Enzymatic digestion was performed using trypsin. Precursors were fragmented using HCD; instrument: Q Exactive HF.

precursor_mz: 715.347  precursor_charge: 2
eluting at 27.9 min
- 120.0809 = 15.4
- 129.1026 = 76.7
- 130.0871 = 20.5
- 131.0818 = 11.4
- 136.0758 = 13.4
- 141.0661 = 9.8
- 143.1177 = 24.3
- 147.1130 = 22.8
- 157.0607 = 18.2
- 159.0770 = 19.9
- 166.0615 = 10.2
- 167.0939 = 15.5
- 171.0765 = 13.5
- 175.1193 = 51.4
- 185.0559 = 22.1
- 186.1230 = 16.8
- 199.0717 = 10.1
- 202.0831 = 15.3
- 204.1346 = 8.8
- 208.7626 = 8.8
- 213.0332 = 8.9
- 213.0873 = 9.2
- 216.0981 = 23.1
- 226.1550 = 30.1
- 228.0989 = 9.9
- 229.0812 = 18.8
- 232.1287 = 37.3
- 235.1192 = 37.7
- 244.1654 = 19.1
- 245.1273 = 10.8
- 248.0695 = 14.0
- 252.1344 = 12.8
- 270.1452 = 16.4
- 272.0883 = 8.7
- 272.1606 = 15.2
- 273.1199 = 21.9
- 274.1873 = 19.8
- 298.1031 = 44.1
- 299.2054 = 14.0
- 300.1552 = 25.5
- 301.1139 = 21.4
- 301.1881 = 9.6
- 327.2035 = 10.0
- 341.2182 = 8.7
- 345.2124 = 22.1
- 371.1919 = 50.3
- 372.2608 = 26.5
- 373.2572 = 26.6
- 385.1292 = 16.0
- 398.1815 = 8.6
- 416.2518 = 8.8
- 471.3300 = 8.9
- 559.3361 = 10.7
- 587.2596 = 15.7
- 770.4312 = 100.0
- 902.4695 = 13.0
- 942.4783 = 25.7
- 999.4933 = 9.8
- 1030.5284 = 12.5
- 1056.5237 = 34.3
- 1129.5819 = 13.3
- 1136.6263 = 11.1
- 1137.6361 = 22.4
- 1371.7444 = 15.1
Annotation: a_2 131.0818 | b_2-H2O 141.0661 | b_2 159.0770 | y_1 175.1193 | b_3-H2O 228.0989 | y_2 274.1873 | y_3 373.2572 | internal-PNW 398.1815 | y_4 559.3361 | y_6 770.4312 | y_7 942.4783 | y_8 1056.5237
Top candidate: GTSQND(+57.02)PNWVVR
Match probability: 90%
Could also be: nothing close
PTMs: carbamidomethylation on D6
Formula: C60H92N20O21
Matched intensity: 25%
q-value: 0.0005
Stretches of unproven order: G1-T2, S3-Q4, P7-N8